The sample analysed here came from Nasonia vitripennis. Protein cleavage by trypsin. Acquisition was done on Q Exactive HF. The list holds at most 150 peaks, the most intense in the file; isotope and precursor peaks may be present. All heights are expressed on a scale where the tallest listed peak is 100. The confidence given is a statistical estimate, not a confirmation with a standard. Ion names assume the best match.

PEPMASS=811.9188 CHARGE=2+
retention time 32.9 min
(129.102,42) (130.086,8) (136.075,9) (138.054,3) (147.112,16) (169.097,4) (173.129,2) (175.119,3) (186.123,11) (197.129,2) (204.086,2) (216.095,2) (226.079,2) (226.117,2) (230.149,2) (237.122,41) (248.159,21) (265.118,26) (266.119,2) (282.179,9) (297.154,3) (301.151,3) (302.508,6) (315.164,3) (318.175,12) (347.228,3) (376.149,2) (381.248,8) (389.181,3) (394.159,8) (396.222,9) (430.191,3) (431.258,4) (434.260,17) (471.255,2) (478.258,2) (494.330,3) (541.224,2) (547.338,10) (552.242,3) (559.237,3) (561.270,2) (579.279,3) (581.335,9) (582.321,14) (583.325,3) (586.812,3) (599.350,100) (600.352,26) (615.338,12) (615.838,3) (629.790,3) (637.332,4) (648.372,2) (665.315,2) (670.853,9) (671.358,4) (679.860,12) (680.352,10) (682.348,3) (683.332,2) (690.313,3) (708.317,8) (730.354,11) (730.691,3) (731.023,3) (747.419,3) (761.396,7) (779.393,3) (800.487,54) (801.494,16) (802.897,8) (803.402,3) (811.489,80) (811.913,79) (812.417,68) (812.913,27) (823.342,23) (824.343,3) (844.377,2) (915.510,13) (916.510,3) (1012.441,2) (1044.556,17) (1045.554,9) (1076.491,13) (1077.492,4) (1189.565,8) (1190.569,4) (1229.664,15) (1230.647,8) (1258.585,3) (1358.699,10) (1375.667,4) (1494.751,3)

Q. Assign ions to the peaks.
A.
  129.10 y1-H2O
  130.09 y1-NH3
  136.08 Imm-Y
  147.11 y1
  186.12 int. GK
  230.15 y2-H2O
  237.12 a2
  248.16 y2
  265.12 b2
  266.12 b2 iso1
  297.15 int. EGK-H2O
  315.16 int. EGK
  347.23 y3
  376.15 b3-H2O
  394.16 b3
  430.19 int. GKED
  434.26 y4
  547.34 y5
  561.27 b5-H2O
  579.28 b5
  615.34 y12 2+
  615.84 y12 2+ iso1
  629.79 b12-H2O 2+
  670.85 y13-H2O 2+
  671.36 y13-H2O 2+ iso1
  679.86 y13 2+
  690.31 b6-H2O
  708.32 b6
  730.35 b14-NH3 2+
  761.40 y14 2+
  800.49 y8
  801.49 y8 iso1
  811.91 precursor 2+
  812.42 precursor 2+ iso1
  812.91 precursor 2+ iso2
  823.34 b7
  824.34 b7 iso1
  915.51 y9
  916.51 y9 iso1
  1044.56 y10
  1045.55 y10 iso1
  1076.49 b10
  1077.49 b10 iso1
  1189.57 b11
  1190.57 b11 iso1
  1229.66 y12
  1258.59 b12-H2O
  1358.70 y13
  1375.67 b13

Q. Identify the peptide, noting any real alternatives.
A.
  TYEGKEDPGVISVTK (99%)

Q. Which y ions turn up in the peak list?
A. y1, y2, y3, y4, y5, y8, y9, y10, y12, y13 and y14.